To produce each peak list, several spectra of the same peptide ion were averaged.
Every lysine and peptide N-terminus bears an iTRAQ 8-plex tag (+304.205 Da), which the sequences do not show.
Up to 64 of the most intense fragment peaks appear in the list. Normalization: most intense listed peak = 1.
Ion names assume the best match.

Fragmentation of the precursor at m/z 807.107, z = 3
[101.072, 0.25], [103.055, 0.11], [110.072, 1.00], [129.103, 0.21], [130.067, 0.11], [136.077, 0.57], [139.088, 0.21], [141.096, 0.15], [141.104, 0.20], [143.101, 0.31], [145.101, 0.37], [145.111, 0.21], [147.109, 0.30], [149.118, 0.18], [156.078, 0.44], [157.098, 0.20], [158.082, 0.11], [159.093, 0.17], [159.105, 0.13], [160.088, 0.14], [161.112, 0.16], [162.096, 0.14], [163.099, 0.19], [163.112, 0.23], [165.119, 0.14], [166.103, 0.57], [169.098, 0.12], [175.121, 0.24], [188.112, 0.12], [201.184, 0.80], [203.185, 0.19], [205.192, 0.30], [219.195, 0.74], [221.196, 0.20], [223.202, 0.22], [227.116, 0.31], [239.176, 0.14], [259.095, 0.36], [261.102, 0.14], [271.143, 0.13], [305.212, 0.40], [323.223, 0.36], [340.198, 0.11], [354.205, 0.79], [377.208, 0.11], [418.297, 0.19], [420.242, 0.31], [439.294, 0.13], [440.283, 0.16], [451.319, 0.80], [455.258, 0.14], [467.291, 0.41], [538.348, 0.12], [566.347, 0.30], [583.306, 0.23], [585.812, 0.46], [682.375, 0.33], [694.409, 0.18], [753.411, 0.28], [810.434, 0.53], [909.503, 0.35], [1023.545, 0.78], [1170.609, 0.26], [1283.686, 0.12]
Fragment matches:
451.319 → y1 +K
566.347 → y2 +D
694.409 → y3 +Q
420.242 → b1 +D
583.306 → b2 +Y
682.375 → b3 +V
753.411 → b4 +A
810.434 → b5 +G
909.503 → b6 +V
1023.545 → b7 +N
1170.609 → b8 +F
1283.686 → b9 +L
271.143 → int(GVN)
101.072 → immonium Q
136.077 → immonium Y
305.212 → whole tag
Plausible peptides:
#1 DYVAGVNFLLSNQQDK: 0.99
Modified residues: only the fixed ones | Formula: C94[13C]14H171N27[15N]2O33 | Protein match: Lipopolysaccharide assembly protein B (lapB, P0AB58) | Residues: 38-53 | Order not shown by the fragments: L10-Q13

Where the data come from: Species sampled: Escherichia coli. Fragmentation by HCD.